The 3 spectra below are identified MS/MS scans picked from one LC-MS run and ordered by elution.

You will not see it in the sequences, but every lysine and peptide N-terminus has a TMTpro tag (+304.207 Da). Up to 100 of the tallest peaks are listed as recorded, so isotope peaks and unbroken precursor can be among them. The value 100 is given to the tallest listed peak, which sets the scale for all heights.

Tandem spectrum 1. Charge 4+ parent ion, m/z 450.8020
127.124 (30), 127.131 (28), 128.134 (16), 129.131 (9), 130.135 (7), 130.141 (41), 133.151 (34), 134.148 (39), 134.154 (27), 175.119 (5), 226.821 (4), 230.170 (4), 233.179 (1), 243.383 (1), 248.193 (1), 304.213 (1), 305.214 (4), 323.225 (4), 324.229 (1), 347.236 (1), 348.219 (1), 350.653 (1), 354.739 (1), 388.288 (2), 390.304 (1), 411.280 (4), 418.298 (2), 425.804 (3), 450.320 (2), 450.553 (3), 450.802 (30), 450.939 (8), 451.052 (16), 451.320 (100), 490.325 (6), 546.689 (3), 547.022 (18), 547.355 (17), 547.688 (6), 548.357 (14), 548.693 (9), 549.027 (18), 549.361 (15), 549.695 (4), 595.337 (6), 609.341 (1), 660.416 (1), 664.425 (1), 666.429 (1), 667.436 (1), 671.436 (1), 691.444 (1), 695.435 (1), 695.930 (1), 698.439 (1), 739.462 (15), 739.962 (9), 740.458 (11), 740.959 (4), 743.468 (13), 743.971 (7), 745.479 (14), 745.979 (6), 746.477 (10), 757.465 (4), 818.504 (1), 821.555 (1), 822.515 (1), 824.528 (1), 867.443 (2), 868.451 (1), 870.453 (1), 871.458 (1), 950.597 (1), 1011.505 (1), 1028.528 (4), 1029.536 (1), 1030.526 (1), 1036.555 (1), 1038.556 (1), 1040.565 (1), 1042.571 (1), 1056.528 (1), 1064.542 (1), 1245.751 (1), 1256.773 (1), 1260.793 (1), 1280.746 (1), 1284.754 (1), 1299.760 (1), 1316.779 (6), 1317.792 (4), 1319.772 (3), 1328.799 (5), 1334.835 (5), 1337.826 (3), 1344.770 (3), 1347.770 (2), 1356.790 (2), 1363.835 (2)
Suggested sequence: LKELTKR
Confidence: 0.90
Competing matches: none close
Modifications: only the fixed ones | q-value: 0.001
Assignments: 127.124: reporter | 127.131: reporter | 128.134: reporter | 129.131: reporter | 130.135: reporter | 130.141: reporter | 133.151: reporter | 134.148: reporter | 134.154: reporter | 175.119: y1 | 304.213: y2 2+ | 305.214: whole tag | 354.739: y3 2+ | 390.304: a1 | 411.280: y4 2+ | 418.298: b1 | 425.804: b2 2+ | 450.802: prec 4+ | 451.052: prec 4+ isotope | 490.325: b3 2+ | 691.444: y3-NH3 | 821.555: y4 | 950.597: y5

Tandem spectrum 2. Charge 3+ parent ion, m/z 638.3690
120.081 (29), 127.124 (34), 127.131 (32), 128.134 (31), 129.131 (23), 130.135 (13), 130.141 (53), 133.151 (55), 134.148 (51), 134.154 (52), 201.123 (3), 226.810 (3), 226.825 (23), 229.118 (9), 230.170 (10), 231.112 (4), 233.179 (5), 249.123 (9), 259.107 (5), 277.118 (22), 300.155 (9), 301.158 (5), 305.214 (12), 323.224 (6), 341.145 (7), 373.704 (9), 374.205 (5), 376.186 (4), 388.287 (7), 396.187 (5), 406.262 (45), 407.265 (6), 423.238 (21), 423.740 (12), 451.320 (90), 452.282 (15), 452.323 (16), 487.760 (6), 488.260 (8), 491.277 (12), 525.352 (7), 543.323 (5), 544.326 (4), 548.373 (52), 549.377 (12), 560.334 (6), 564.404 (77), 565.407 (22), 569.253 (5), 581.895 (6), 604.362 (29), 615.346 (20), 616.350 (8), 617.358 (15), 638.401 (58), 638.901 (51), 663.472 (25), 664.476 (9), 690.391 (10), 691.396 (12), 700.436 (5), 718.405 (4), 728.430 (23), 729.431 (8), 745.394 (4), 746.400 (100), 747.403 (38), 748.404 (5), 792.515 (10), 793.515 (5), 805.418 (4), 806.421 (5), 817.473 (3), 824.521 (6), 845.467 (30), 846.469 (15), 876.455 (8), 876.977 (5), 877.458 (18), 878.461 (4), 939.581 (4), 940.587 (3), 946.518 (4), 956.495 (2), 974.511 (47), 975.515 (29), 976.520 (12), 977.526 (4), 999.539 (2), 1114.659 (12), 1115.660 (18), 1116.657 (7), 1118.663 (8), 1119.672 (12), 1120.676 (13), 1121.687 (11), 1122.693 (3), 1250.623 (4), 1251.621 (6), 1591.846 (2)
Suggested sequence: TPGGEVEFEVIK
Confidence: 0.99
Competing matches: none close
Modifications: only the fixed ones | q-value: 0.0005
Assignments: 120.081: imm(F) | 127.124: reporter | 127.131: reporter | 128.134: reporter | 129.131: reporter | 130.135: reporter | 130.141: reporter | 133.151: reporter | 134.148: reporter | 134.154: reporter | 201.123: internal-EV-CO | 229.118: internal-EV | 249.123: internal-EF-CO | 259.107: internal-EF-H2O | 277.118: internal-EF | 305.214: whole tag | 341.145: internal-PGGE | 376.186: internal-VEF | 406.262: b1 | 407.265: b1 isotope | 451.320: y1 | 452.323: y1 isotope | 560.334: b3 | 564.404: y2 | 565.407: y2 isotope | 569.253: internal-PGGEVE | 617.358: b4 | 663.472: y3 | 664.476: y3 isotope | 718.405: a5 | 746.400: b5 | 747.403: b5 isotope | 748.404: b5 2nd isotope | 792.515: y4 | 793.515: y4 isotope | 817.473: a6 | 845.467: b6 | 846.469: b6 isotope | 939.581: y5 | 940.587: y5 isotope | 946.518: a7 | 956.495: b7-H2O | 974.511: b7 | 975.515: b7 isotope | 976.520: b7 2nd isotope | 977.526: b7 3rd isotope | 1250.623: b9 | 1251.621: b9 isotope

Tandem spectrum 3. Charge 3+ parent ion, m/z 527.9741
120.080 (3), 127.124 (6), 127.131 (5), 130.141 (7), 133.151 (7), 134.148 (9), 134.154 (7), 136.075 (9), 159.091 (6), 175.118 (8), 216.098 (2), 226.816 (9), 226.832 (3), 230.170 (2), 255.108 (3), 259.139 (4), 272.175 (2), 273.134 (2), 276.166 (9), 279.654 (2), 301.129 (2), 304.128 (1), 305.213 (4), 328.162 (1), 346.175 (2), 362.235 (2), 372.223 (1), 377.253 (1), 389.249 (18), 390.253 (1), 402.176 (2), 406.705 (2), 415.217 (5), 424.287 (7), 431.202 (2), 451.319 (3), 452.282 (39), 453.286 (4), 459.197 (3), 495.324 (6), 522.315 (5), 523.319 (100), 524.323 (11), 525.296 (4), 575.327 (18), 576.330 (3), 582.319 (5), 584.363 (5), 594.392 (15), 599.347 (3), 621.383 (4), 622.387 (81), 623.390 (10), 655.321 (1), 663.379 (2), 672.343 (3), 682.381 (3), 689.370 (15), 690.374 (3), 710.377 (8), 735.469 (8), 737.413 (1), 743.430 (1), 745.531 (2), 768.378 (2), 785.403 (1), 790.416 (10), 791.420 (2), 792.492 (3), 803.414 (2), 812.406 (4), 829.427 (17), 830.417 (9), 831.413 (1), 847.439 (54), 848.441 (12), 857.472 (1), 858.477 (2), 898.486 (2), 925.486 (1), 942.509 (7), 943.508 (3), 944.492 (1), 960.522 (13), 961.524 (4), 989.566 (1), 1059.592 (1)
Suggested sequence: FAVIGTNWITR
Confidence: 0.99
Competing matches: none close
Modifications: only the fixed ones | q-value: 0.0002
Assignments: 120.080: imm(F) | 127.124: reporter | 127.131: reporter | 130.141: reporter | 133.151: reporter | 134.148: reporter | 134.154: reporter | 159.091: imm(W) | 175.118: y1 | 216.098: internal-TN | 259.139: y2-NH3 | 273.134: internal-NW-CO | 276.166: y2 | 279.654: y4-NH3 2+ | 301.129: internal-NW | 305.213: whole tag | 372.223: y3-NH3 | 389.249: y3 | 390.253: y3 isotope | 402.176: internal-TNW | 415.217: y7-H2O 2+ | 424.287: a1 | 452.282: b1 | 453.286: b1 isotope | 459.197: internal-GTNW | 495.324: a2 | 523.319: b2 | 524.323: b2 isotope | 575.327: y4 | 576.330: y4 isotope | 594.392: a3 | 622.387: b3 | 623.390: b3 isotope | 672.343: y5-NH3 | 689.370: y5 | 690.374: y5 isotope | 735.469: b4 | 790.416: y6 | 791.420: y6 isotope | 792.492: b5 | 829.427: y7-H2O | 830.417: y7-NH3 | 831.413: y7-NH3 isotope | 847.439: y7 | 848.441: y7 isotope | 942.509: y8-H2O | 943.508: y8-H2O isotope | 960.522: y8 | 961.524: y8 isotope | 989.566: b7-H2O | 1059.592: y9

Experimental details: Proteolysis was carried out with trypsin. These spectra were measured on Orbitrap Fusion Lumos.